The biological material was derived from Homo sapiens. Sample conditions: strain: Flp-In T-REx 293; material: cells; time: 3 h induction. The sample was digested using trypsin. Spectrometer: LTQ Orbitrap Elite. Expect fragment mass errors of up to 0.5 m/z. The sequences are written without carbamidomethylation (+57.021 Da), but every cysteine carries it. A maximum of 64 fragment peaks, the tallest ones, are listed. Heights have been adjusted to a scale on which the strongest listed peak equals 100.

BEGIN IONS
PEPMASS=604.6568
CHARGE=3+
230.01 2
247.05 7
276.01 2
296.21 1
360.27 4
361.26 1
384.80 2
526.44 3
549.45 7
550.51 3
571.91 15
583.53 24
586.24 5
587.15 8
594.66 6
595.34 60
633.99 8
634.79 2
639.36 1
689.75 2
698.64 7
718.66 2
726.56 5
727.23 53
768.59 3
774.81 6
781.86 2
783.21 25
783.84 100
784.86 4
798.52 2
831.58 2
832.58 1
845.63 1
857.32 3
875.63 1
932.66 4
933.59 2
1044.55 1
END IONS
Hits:
* VM[Oxidation]LGETNPADSK[Label:2H(4)]PGTIR[Label:13C(6)] - secure, 99%
Theoretical neutral mass: 1810.9492 Da
Cleavages seen: 9 of 16
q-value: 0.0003
Fragment matches: 247.05: b2; 360.27: b3; 361.26: b3 iso1; 384.80: y7^2; 526.44: y10^2; 549.45: y5; 550.51: y5 iso1; 571.91: y16^3; 583.53: y11^2; 633.99: y12^2; 698.64: y13^2; 727.23: y14^2; 768.59: y7; 783.84: y15^2; 857.32: y16^2; 1044.55: b10